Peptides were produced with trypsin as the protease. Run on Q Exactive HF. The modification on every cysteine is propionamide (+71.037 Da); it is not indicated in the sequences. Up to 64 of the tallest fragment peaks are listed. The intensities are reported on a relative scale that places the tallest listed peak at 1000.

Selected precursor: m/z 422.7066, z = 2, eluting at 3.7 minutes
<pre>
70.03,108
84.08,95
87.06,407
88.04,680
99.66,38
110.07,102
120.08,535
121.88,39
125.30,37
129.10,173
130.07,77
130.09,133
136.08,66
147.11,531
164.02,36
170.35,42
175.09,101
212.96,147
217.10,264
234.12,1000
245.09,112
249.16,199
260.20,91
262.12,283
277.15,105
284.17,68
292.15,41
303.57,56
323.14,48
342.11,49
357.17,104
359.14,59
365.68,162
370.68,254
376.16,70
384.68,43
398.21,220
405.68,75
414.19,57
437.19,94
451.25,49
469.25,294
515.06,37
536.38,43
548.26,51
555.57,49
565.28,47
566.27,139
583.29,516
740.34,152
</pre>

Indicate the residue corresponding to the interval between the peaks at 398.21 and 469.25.
It works out to 71.04, which fits alanine (A) (residue mass 71.04).

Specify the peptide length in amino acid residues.
8 residues.

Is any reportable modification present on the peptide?
No, there is none to report.

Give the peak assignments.
84.08 Imm-K-NH3, 87.06 a1, 110.07 Imm-H, 120.08 Imm-F, 129.10 y1-H2O, 130.09 y1-NH3, 147.11 y1, 234.12 a2, 245.09 b2-NH3, 262.12 b2, 284.17 y2, 292.15 y6^2, 323.14 internal AGGH, 357.17 y7-NH3^2, 359.14 b3-NH3, 365.68 y7^2, 376.16 b3, 398.21 y4, 414.19 p-NH3^2, 469.25 y5, 566.27 y6-NH3, 583.29 y6

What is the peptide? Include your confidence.
NFNAGGHK
Conf.: near certain, 99%

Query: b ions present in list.
b2 and b3.

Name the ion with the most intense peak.
m/z 234.12 is identified as a2, representing the first 2 residues (NF), charge 1+, minus CO.

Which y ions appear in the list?
y1, y2, y4, y5, y6 and y7.